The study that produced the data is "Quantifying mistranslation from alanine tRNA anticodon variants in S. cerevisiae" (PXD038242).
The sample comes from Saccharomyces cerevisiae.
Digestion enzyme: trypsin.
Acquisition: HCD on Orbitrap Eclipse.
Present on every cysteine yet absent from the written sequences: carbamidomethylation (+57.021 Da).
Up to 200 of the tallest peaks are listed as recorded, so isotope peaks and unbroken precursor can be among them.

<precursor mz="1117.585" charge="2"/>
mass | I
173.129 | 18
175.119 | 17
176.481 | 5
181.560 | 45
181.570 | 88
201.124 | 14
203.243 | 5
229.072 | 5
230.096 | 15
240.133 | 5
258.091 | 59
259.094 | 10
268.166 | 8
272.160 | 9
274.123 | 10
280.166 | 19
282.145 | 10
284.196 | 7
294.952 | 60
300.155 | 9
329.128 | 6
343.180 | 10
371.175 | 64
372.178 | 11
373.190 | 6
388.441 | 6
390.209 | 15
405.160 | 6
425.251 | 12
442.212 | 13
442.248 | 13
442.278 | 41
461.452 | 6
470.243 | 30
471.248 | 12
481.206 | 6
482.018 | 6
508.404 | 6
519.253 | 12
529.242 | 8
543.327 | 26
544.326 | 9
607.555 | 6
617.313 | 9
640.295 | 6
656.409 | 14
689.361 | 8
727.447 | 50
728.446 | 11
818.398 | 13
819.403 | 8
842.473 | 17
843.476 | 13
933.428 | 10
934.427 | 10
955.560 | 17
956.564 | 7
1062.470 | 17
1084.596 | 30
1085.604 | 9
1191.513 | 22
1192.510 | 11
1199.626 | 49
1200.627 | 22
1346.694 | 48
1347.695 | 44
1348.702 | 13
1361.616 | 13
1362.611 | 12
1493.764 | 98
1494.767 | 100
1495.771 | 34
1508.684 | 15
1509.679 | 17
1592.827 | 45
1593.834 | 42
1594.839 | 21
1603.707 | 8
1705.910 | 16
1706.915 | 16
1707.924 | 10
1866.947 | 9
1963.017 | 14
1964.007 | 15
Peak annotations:
1494.767 y12 isotope
1493.764 y12
371.175 PCL internal
258.091 PC internal
727.447 y6
1199.626 y10
1346.694 y11
1592.827 y13
1347.695 y11 isotope
1593.834 y13 isotope
442.278 y3
1495.771 y12 2nd isotope
1084.596 y9
470.243 PCLV internal
543.327 y4
1200.627 y10 isotope
1594.839 y13 2nd isotope
173.129 a2
955.560 y8
175.119 y1
842.473 y7
1705.910 y14
1706.915 y14 isotope
1964.007 y16 isotope
230.096 PC-CO internal
201.124 b2
656.409 y5
1963.017 y16
1348.702 y11 2nd isotope
442.212 LAPC internal
843.476 y7 isotope
471.248 PCLV internal isotope
425.251 y3-NH3
728.446 y6 isotope
372.178 PCL internal isotope
274.123 CL internal
259.094 PC internal isotope
1707.924 y14 2nd isotope
272.160 b3
617.313 PCLVF internal
1085.604 y9 isotope
544.326 y4 isotope
300.155 IDA internal
268.166 PK(+42.01) internal
529.242 b5
956.564 y8 isotope
373.190 CLV internal
329.128 APC internal
Best hit: SLAPCLVFFDEIDAITPK(+42.01)R - 0.99
Explained intensity: 69% | Source protein: Ribosome biogenesis ATPase RIX7 (RIX7, Q07844) | Neutral mass: 2233.155 Da